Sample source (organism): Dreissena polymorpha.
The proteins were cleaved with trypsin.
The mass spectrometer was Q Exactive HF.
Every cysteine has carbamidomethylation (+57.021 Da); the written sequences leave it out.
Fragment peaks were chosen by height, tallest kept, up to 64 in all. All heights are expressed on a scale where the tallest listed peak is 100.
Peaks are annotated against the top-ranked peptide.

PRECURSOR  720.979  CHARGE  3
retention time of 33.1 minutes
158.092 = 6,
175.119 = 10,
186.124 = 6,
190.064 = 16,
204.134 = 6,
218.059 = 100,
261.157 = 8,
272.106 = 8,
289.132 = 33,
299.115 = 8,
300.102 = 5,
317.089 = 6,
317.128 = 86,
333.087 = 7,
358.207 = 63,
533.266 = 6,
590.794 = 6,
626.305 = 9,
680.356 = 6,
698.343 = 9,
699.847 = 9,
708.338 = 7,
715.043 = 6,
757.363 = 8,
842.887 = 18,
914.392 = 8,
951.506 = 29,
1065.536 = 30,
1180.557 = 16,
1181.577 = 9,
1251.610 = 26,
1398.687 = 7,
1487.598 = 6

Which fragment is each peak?
y(2)-H2O (186.124), a(2) (190.064), y(2) (204.134), b(2) (218.059), y(3) (261.157), a(3) (289.132), b(3)-H2O (299.115), b(3) (317.128), CGD internal (333.087), y(4) (358.207), y(10)++ (533.266), y(11)++ (590.794), y(12)++ (626.305), y(7) (698.343), y(13)++ (699.847), y(16)++ (842.887), y(17)-NH3++ (914.392), y(9) (951.506), y(10) (1065.536), y(11) (1180.557), y(12) (1251.610), y(13) (1398.687)

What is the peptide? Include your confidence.
* CGVCGDNFADNPRPNEPGGK, secure, 99%

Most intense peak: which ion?
The ion b(2) gives the peak at m/z 218.059; it corresponds to the first 2 residues (CG), charge 1+.